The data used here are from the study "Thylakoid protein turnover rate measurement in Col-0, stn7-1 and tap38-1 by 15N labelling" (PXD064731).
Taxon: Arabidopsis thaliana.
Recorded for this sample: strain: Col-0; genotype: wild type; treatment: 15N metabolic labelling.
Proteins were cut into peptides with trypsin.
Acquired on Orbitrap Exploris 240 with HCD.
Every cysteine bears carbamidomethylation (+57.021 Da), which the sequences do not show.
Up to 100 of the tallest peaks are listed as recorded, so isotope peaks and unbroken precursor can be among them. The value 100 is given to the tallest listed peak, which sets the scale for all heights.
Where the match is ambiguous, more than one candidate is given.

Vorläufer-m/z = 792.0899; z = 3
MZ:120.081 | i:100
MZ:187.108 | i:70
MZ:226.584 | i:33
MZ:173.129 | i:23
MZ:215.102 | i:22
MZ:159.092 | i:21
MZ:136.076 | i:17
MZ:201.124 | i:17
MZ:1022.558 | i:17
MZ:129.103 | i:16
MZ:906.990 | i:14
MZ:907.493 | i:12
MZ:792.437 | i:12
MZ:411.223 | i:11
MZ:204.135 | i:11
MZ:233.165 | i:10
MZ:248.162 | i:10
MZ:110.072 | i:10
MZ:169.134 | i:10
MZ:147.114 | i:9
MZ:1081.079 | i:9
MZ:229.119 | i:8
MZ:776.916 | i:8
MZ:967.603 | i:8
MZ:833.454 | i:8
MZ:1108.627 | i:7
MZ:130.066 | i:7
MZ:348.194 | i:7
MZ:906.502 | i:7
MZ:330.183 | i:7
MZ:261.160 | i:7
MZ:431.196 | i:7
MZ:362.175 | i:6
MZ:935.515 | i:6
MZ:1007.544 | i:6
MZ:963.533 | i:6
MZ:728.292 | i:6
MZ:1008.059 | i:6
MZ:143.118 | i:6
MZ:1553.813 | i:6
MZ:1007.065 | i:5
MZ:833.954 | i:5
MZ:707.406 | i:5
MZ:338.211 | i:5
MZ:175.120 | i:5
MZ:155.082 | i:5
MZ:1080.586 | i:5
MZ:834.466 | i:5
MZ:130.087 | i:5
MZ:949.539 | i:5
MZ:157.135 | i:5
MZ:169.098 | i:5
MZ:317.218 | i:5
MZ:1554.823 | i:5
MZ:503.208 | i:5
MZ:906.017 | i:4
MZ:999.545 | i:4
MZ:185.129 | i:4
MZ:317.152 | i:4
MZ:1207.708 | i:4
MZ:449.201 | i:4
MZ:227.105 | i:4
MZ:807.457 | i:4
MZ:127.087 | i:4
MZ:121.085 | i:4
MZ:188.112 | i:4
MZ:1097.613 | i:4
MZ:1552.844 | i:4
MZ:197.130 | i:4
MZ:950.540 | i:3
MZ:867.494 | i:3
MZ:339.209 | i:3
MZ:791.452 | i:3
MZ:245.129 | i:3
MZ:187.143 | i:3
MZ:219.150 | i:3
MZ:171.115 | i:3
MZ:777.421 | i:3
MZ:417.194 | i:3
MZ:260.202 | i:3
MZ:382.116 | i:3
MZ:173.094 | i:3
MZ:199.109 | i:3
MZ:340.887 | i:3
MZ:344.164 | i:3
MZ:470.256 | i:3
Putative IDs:
1) DVFSLFISEEVDKVELLYTK (0.99)
Modified residues: none
Formula: C111H172N22O35
Calculated monoisotopic mass: 2373.2355 Da
Observed mass: 2373.248 Da
Peptide ends: one end was not made by the enzyme
Order not fixed by the main ion series: D1-V2, S8-E10, D12-L17
Annotation:
imm. F 120.081
a(2) 187.108
int SL-CO 173.129
b(2) 215.102
imm. Y 136.076
int SL 201.124
y(1)-H2O 129.103
y(15) 2+ 906.990
y(15) 2+ isotope 907.493
y(3) 411.223
int LF-CO 233.165
y(2) 248.162
y(1) 147.114
y(18) 2+ isotope 1081.079
int EV 229.119
y(13) 2+ 776.916
y(14) 2+ 833.454
y(9) 1108.627
int FSL 348.194
int FSL-H2O 330.183
int LF 261.160
b(4)-H2O 431.196
b(3) 362.175
y(16) 2+ 963.533
y(17) 2+ 1007.065
y(14) 2+ isotope 833.954
y(18) 2+ 1080.586
y(1)-NH3 130.087
y(10) 1207.708
b(4) 449.201
imm. F isotope 121.085
a(2) isotope 188.112
y(13) 1552.844
y(13) 2+ isotope 777.421
b(3)-H2O 344.164